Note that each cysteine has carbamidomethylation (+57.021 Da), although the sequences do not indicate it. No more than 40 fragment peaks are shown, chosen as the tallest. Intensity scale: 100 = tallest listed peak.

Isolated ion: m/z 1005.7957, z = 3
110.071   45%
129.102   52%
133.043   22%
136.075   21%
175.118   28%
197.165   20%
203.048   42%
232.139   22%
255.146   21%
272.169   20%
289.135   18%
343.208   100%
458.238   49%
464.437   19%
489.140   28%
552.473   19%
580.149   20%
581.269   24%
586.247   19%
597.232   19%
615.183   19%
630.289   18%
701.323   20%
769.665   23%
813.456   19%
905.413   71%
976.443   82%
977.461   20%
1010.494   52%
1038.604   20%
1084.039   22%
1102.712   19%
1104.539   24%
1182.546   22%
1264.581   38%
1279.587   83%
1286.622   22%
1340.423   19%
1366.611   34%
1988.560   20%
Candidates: {"KINGSSPDTFTSGGYHSPGDSATGIYGEGR": 0.60}
Observed mass: 3014.365 Da
Identified fragments:
110.071   45% H immonium
129.102   52% none
133.043   22% none
136.075   21% Y immonium
175.118   28% y1
197.165   20% none
203.048   42% none
232.139   22% y2
255.146   21% none
272.169   20% none
289.135   18% none
343.208   100% none
458.238   49% none
464.437   19% none
489.140   28% none
552.473   19% none
580.149   20% none
581.269   24% y5
586.247   19% none
597.232   19% none
615.183   19% none
630.289   18% none
701.323   20% none
769.665   23% none
813.456   19% none
905.413   71% none
976.443   82% y20-NH3^2
977.461   20% none
1010.494   52% y10
1038.604   20% none
1084.039   22% none
1102.712   19% none
1104.539   24% none
1182.546   22% y12
1264.581   38% none
1279.587   83% y13
1286.622   22% none
1340.423   19% none
1366.611   34% y14
1988.560   20% none

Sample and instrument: Sample conditions: run type: standard. Spectra were acquired by HCD fragmentation. Sample: chemically synthesised peptides.